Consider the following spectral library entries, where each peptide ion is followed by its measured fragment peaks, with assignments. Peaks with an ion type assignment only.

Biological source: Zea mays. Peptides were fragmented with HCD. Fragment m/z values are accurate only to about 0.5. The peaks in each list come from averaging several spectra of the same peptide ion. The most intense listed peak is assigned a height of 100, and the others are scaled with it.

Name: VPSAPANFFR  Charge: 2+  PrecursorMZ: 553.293
157.01	22	y1-H2O
169.06	34	a2
175.13	17	y1
197.13	21	b2
256.00	21	a3
337.02	19	b4-H2O
355.06	15	b4
376.24	35	y6++
503.65	46	y9++
751.30	100	y6
752.34	41	y6 13C
822.36	29	y7
823.40	17	y7 13C
909.36	68	y8
910.31	42	y8 13C
1006.48	17	y9
Est. probability: 0.99